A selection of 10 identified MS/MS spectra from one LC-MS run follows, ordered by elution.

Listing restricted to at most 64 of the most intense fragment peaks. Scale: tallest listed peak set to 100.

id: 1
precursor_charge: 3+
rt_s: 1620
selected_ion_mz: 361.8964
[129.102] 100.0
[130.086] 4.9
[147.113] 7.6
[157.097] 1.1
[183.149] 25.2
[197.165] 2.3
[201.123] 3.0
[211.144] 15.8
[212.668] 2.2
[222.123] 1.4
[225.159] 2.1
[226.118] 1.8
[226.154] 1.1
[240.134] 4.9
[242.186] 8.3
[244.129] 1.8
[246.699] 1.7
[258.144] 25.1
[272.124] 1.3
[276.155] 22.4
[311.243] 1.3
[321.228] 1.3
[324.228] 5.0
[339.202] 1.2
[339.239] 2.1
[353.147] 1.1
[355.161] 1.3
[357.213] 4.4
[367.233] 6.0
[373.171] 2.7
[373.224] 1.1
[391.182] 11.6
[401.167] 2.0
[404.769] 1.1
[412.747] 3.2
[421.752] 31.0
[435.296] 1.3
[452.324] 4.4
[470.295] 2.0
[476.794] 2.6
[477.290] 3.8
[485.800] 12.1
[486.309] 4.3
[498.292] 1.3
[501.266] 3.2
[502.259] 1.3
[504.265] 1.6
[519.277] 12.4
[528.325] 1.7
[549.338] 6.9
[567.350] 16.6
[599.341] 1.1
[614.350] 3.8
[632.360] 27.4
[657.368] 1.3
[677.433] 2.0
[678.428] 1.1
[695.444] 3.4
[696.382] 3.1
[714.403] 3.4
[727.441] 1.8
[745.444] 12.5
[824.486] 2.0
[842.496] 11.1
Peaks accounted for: y1 at 147.113, y2 at 276.155, y3 at 391.182, y4 at 519.277, y5 at 632.360, y6 at 745.444, y6^2 at 373.224, y7 at 842.496, y7^2 at 421.752, y8^2 at 485.800, b2 at 242.186, b3 at 339.239, b4 at 452.324, b7^2 at 404.769, y1-H2O at 129.102, y1-NH3 at 130.086, y2-H2O at 258.144, y3-H2O at 373.171, y4-H2O at 501.266, y5-H2O at 614.350, y7-H2O at 824.486, y7-H2O^2 at 412.747, y8-H2O^2 at 476.794, y8-NH3^2 at 477.290, b2-NH3 at 225.159, b3-H2O at 321.228, b4-NH3 at 435.296, a3 at 311.243, internal PI-CO at 183.149, internal PI at 211.144, internal KP at 226.154, internal KD at 244.129, internal PII at 324.228, internal IKD at 357.213, internal IIKD at 470.295, internal PIIKD at 567.350
ID: IKPIIKDEK
Estimated confidence: confident
Theoretical neutral mass: 1082.6699 Da; Precursor mass error: -2.4 ppm; Protein match: Scaffold attachment factor B2 (SAFB2, Q14151); Species: Homo sapiens

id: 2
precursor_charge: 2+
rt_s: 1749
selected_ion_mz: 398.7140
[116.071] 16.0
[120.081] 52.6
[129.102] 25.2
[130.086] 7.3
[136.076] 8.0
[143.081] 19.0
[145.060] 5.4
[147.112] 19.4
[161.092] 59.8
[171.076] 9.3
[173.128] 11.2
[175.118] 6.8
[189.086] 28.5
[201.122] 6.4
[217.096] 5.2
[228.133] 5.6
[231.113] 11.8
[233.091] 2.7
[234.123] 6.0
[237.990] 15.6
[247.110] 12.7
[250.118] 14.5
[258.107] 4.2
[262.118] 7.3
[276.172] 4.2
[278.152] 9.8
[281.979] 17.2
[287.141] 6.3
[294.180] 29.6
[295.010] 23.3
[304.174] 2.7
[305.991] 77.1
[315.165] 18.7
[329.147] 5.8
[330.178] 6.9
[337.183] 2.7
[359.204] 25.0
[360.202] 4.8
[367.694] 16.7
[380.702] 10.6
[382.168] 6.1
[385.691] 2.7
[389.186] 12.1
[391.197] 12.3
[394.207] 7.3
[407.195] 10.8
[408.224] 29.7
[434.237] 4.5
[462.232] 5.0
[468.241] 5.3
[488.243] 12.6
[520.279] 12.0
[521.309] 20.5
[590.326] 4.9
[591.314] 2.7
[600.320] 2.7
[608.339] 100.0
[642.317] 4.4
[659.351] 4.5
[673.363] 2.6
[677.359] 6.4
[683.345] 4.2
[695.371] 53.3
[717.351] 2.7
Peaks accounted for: y1 at 147.112, y2 at 294.180, y3 at 408.224, y4 at 521.309, y5 at 608.339, y6 at 695.371, b2 at 189.086, y1-H2O at 129.102, y1-NH3 at 130.086, y2-H2O at 276.172, y3-NH3 at 391.197, y5-H2O at 590.326, y5-NH3 at 591.314, y6-H2O at 677.359, b2-H2O at 171.076, b3-H2O at 258.107, a2 at 161.092, internal SL-CO at 173.128, internal SL at 201.122, internal LN at 228.133, internal NF-CO at 234.123, internal NF at 262.118, internal SLN at 315.165, internal SLNF at 462.232, F immonium at 120.081
ID: TSSLNFK
Estimated confidence: confident
Theoretical neutral mass: 795.4127 Da; Precursor mass error: +1.0 ppm; Protein match: Scaffold attachment factor B2 (SAFB2, Q14151); Species: Homo sapiens

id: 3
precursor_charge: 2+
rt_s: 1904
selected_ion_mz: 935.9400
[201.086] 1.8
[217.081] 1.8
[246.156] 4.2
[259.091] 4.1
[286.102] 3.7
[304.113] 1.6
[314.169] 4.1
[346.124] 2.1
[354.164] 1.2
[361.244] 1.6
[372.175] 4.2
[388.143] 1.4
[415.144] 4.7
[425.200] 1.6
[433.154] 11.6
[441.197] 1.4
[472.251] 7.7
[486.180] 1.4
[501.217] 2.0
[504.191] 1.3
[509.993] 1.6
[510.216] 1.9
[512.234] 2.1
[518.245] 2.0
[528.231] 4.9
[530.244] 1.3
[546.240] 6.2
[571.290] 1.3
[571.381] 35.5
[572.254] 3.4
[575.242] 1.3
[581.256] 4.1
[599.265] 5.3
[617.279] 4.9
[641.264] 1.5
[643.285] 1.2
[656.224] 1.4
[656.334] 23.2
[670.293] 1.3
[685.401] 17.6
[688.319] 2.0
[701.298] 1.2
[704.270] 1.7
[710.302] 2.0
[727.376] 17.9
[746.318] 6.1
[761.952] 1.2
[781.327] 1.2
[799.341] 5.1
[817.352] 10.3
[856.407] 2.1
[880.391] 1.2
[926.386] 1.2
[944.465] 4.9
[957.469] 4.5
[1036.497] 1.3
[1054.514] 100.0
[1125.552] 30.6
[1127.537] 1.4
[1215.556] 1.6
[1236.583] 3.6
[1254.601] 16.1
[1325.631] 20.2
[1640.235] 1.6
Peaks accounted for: y2 at 246.156, y4 at 472.251, y6 at 656.334, y7 at 727.376, y8 at 856.407, y9 at 957.469, y10 at 1054.514, y11 at 1125.552, y12 at 1254.601, y13 at 1325.631, b3 at 304.113, b4 at 433.154, b5 at 546.240, b6 at 617.279, b7 at 746.318, b8 at 817.352, y10-H2O at 1036.497, y12-H2O at 1236.583, b3-H2O at 286.102, b4-H2O at 415.144, b5-H2O at 528.231, b6-H2O at 599.265, b8-H2O at 799.341, a5 at 518.245, internal AE at 201.086, internal SE at 217.081, internal EE at 259.091, internal ELA at 314.169, internal SEE at 346.124, internal EEL-H2O at 354.164, internal EEL at 372.175
ID: SSEELAEAPTEAPSPEAR
Estimated confidence: confident
Theoretical neutral mass: 1869.8592 Da; Precursor mass error: +3.3 ppm

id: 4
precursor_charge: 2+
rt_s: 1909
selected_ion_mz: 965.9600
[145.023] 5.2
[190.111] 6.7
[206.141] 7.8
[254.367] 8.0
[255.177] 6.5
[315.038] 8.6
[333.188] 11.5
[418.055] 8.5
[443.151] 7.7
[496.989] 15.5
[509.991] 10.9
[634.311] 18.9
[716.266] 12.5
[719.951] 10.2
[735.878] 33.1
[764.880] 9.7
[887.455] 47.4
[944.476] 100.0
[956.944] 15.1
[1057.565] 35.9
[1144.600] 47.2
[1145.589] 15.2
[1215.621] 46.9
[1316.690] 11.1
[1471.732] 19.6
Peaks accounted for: y3 at 333.188, y6 at 634.311, y9 at 887.455, y10 at 944.476, y11 at 1057.565, y12 at 1144.600, y13 at 1215.621, y14 at 1316.690, y16^2 at 735.878, b6-H2O at 443.151, precursor-H2O^2 at 956.944
ID: GSGDSGPGTASLGPGVAETGTR
Estimated confidence: fairly confident
Theoretical neutral mass: 1929.9028 Da; Precursor mass error: +1.4 ppm; Protein match: Scaffold attachment factor B2 (SAFB2, Q14151); Species: Homo sapiens

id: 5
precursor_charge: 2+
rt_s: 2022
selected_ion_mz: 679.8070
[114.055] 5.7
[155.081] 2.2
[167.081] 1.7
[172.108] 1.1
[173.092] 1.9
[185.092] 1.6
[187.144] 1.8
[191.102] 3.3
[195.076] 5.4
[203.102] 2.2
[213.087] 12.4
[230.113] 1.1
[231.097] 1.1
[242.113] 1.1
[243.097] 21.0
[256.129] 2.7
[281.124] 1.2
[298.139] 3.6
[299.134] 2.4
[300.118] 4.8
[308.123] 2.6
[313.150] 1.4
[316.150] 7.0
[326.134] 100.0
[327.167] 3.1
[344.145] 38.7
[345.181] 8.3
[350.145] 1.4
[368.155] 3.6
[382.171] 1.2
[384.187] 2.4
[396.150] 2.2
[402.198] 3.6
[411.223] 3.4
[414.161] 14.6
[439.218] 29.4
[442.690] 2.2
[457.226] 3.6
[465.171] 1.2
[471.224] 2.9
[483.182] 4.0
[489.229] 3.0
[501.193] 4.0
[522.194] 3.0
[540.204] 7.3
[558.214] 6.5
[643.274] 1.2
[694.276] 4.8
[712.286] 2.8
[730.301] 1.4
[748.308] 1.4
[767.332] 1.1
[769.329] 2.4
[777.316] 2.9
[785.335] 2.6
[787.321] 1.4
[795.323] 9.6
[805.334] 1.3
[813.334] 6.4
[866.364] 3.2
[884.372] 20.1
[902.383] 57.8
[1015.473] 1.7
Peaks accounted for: y2 at 191.102, y4 at 345.181, y5 at 402.198, y6 at 489.229, y9 at 748.308, y10 at 805.334, y11 at 902.383, y12 at 1015.473, b1 at 114.055, b2 at 243.097, b3 at 344.145, b4 at 457.226, y2-H2O at 173.092, y3-H2O at 230.113, y4-H2O at 327.167, y5-H2O at 384.187, y6-H2O at 471.224, y8-H2O at 643.274, y9-H2O at 730.301, y10-H2O at 787.321, y11-H2O at 884.372, b3-H2O at 326.134, b4-H2O at 439.218, a3 at 316.150, internal PG at 155.081, internal ET-CO at 203.102, internal ET-H2O at 213.087, internal ET at 231.097, internal PGS at 242.113, internal PGT at 256.129, internal PGSG at 299.134, internal GPGT at 313.150, internal PGSGD at 414.161, internal PGSGDS at 501.193
ID: [Acetyl]-AETLPGSGDSGPGTA
Estimated confidence: confident
Theoretical neutral mass: 1357.5998 Da; Precursor mass error: -0.2 ppm; Protein match: Scaffold attachment factor B2 (SAFB2, Q14151); Species: Homo sapiens

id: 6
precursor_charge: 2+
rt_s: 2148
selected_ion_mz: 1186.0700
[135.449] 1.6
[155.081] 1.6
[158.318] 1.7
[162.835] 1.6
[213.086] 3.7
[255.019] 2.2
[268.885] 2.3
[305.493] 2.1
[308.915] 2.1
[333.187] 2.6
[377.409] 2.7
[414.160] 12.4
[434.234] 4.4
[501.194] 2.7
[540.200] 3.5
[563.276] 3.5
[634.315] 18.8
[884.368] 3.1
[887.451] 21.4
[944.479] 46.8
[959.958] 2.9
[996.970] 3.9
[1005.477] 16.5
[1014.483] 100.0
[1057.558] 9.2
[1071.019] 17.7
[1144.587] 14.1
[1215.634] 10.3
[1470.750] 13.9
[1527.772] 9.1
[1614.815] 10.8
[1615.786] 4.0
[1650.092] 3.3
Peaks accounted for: y3 at 333.187, y4 at 434.234, y5 at 563.276, y6 at 634.315, y9 at 887.451, y10 at 944.479, y11 at 1057.558, y12 at 1144.587, y13 at 1215.634, y16 at 1470.750, y17 at 1527.772, y18 at 1614.815, y23^2 at 1014.483, y24^2 at 1071.019, y23-H2O^2 at 1005.477, b2-H2O at 213.086, internal PG at 155.081, internal PGSGD at 414.160, internal PGSGDS at 501.194
ID: ETLPGSGDSGPGTASLGPGVAETGTR
Estimated confidence: confident
Theoretical neutral mass: 2370.1299 Da; Precursor mass error: -1.9 ppm; Protein match: Scaffold attachment factor B2 (SAFB2, Q14151); Species: Homo sapiens

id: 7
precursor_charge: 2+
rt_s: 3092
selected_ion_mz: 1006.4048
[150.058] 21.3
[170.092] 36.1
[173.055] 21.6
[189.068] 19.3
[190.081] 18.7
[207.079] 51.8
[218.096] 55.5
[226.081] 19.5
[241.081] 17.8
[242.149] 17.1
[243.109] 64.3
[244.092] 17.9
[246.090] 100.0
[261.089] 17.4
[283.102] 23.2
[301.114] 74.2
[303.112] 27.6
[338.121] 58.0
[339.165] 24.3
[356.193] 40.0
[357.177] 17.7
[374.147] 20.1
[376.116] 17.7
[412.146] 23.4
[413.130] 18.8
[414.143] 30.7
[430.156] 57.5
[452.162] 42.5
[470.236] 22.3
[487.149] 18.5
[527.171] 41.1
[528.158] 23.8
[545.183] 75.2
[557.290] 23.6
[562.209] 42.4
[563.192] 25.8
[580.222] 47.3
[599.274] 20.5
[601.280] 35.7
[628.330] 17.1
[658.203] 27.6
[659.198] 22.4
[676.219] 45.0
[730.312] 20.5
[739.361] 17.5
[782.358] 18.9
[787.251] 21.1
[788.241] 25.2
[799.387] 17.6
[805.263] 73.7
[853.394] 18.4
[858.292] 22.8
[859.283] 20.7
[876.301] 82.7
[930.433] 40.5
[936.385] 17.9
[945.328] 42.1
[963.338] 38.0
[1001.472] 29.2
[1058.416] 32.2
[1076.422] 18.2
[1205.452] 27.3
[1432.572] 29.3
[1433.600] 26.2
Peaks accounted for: y1 at 150.058, y2 at 207.079, y3 at 338.121, y4 at 452.162, y5 at 580.222, y8 at 936.385, b2 at 173.055, b3 at 301.114, b4 at 430.156, b5 at 545.183, b6 at 676.219, b7 at 805.263, b8 at 876.301, b9 at 963.338, b10 at 1076.422, b11 at 1205.452, b13 at 1432.572, y2-H2O at 189.068, y5-NH3 at 563.192, b3-H2O at 283.102, b4-H2O at 412.146, b4-NH3 at 413.130, b5-H2O at 527.171, b5-NH3 at 528.158, b6-H2O at 658.203, b6-NH3 at 659.198, b7-H2O at 787.251, b7-NH3 at 788.241, b8-H2O at 858.292, b8-NH3 at 859.283, b9-H2O at 945.328, b10-H2O at 1058.416, internal NM-CO at 218.096, internal EN-H2O at 226.081, internal LQ at 242.149, internal QN at 243.109, internal EN at 244.092, internal NM at 246.090, internal ME at 261.089, internal NMG at 303.112, internal LEN-H2O at 339.165, internal NLQ at 356.193, internal LEN at 357.177, internal QNM at 374.147, internal EDM at 376.116, internal NLQN at 470.236
ID: DGQEDMEASLENLQNMGM
Estimated confidence: confident
Theoretical neutral mass: 2010.7969 Da; Precursor mass error: -0.9 ppm; Protein match: Scaffold attachment factor B2 (SAFB2, Q14151); Species: Homo sapiens

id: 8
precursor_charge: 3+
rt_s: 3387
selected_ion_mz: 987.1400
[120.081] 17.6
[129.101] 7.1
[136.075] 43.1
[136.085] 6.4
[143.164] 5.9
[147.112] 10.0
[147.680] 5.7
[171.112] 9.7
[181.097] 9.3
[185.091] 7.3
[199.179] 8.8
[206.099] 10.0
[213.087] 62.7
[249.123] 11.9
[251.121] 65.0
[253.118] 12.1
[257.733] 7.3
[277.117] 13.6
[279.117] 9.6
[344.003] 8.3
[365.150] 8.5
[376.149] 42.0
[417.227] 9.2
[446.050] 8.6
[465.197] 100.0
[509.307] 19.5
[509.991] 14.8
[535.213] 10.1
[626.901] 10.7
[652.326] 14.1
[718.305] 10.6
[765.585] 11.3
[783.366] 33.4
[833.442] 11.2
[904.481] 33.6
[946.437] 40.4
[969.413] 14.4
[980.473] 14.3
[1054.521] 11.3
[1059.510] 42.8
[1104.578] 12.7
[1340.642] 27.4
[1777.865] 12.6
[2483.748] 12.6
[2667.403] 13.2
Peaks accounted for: y1 at 147.112, y5 at 652.326, y6 at 783.366, y7 at 946.437, y8 at 1059.510, y23^2 at 1340.642, b2 at 279.117, y1-H2O at 129.101, a2 at 251.121, internal PFTDEQ at 718.305, F immonium at 120.081, Y immonium at 136.075
ID: MFPTIGDVHLAPFTDEQLYMEQFTK isolated at M+1
Estimated confidence: fairly confident
Theoretical neutral mass: 2957.3980 Da; Protein match: Histone-arginine methyltransferase CARM1 (CARM1, Q86X55); Species: Homo sapiens

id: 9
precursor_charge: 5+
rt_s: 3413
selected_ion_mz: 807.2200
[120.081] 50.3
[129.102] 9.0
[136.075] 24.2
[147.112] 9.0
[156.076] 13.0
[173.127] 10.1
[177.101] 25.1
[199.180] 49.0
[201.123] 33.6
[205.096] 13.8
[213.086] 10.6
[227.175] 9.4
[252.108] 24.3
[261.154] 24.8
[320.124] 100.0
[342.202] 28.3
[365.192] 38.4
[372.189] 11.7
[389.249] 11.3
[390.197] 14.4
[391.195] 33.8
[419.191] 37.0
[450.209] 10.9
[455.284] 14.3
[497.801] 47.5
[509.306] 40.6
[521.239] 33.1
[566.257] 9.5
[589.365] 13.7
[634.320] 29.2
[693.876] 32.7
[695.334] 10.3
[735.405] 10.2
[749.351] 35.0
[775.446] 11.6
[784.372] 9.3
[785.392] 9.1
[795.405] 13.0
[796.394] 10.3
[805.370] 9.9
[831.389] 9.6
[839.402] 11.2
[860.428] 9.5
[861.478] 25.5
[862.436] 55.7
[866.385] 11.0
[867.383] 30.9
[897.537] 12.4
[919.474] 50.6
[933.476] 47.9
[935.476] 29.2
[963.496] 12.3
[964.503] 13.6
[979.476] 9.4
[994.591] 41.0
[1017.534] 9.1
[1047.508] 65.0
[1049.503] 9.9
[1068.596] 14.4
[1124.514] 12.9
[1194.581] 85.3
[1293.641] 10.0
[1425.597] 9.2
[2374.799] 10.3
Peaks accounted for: y1 at 147.112, y2 at 261.154, y3 at 390.197, y4 at 521.239, y5 at 634.320, y6 at 749.351, y7 at 862.436, y8 at 933.476, y9 at 1047.508, y10 at 1194.581, y11 at 1293.641, y1-H2O at 129.102, y3-H2O at 372.189, internal GFD at 320.124, internal LLD at 342.202, internal GFDV at 419.191, internal LLDL at 455.284, F immonium at 120.081
ID: NVHTQTPLLDLMSDALVLAKMKGFDVFNALDLMENK
Estimated confidence: fairly confident
Theoretical neutral mass: 4031.0570 Da; Precursor mass error: +1.6 ppm; Protein match: Glycylpeptide N-tetradecanoyltransferase 1 (NMT1, P30419); Species: Homo sapiens

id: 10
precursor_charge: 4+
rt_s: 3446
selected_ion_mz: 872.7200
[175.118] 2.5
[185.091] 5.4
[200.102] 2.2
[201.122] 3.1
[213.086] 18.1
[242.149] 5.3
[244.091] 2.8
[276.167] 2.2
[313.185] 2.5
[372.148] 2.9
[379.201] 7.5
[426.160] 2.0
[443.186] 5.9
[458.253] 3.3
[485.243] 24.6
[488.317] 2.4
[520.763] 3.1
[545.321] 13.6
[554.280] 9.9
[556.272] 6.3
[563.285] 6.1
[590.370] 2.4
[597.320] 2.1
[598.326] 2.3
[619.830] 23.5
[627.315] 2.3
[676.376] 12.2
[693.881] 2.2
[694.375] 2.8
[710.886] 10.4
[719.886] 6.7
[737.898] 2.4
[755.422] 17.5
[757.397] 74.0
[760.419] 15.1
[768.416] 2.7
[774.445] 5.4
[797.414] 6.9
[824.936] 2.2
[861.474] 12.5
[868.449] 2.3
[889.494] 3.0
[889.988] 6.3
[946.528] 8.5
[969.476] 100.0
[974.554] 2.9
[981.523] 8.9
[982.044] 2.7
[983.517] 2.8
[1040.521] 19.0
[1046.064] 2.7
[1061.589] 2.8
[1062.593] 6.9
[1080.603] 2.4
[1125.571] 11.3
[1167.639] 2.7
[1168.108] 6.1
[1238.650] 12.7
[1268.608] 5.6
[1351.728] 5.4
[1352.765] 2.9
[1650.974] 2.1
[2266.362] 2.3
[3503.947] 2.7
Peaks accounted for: y1 at 175.118, y4 at 545.321, y6 at 757.397, y6^2 at 379.201, y8 at 969.476, y8^2 at 485.243, y9 at 1040.521, y9^2 at 520.763, y11 at 1268.608, b4 at 458.253, b7 at 755.422, b9 at 981.523, b11 at 1125.571, b11^2 at 563.285, b12 at 1238.650, b12^2 at 619.830, b13 at 1351.728, b13^2 at 676.376, b14^2 at 719.886, b17^2 at 889.988, b18^2 at 946.528, b19^2 at 982.044, b22^2 at 1167.639, b11-H2O^2 at 554.280, b14-H2O^2 at 710.886, b15-H2O^2 at 760.419, internal PS at 185.091, internal AQ at 200.102, internal SL at 201.122, internal PD at 213.086, internal LQ at 242.149, internal QD at 244.091, internal QIA at 313.185, internal QQD at 372.148, internal AQQD at 443.186, internal PESGLL at 597.320, internal PESGLL M+1 at 598.326
ID: MAVRPSLPESGLLSVLQIAQQDLAPDPDAWLR isolated at M+1
Estimated confidence: fairly confident
Theoretical neutral mass: 3485.8341 Da; Protein match: Fanconi anemia group E protein (FANCE, Q9HB96); Species: Homo sapiens

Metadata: The material is from Homo sapiens. The fragments were produced by HCD.